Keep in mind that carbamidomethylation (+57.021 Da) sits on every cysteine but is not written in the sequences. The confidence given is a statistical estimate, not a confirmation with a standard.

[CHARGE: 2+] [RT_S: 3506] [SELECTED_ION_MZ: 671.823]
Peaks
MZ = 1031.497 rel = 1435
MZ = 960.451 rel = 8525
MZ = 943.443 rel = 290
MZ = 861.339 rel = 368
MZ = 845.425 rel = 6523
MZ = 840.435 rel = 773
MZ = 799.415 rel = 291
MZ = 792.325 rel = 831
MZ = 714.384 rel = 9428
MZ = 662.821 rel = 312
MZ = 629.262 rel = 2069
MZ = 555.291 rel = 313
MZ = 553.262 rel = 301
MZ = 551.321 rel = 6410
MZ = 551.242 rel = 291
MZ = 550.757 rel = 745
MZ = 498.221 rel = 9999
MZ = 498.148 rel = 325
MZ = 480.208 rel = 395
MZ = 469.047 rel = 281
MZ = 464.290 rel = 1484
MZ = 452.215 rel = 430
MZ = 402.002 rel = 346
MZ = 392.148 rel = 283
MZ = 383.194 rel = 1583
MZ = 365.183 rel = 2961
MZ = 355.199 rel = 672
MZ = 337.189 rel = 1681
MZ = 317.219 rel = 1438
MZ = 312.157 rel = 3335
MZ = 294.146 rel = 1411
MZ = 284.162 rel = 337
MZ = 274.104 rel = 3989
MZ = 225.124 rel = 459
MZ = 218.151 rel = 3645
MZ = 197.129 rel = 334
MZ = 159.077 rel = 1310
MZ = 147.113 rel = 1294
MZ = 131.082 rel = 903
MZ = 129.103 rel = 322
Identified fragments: 129.103: y1-18, 131.082: internal SA-28, 147.113: y1, 159.077: internal SA, 197.129: a2, 218.151: y2, 225.124: b2, 274.104: internal SAD, 284.162: a3, 294.146: b3-18, 312.157: b3, 317.219: y3, 355.199: a4, 365.183: b4-18, 383.194: b4, 464.290: y4, 480.208: b5-18, 498.221: b5, 550.757: y10-18^2+, 551.321: y5, 629.262: b6, 662.821: parent-18^2+, 714.384: y6, 792.325: b7, 845.425: y7, 861.339: b8-18, 960.451: y8, 1031.497: y9
Best match: (-17.03)-QLSADMYSFVAK (high)
Modified residues: cyclisation to pyroglutamate on the N-terminus; Formula: C61H91N13O19S; Cleavages seen: 10 of 11; Protein match: Rho GTPase-activating protein 44 (ARHGAP44, Q17R89); Position in protein: 196-207; Measured neutral mass: 1341.631 Da

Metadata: Sample organism: Homo sapiens. MS/MS fragmentation: HCD.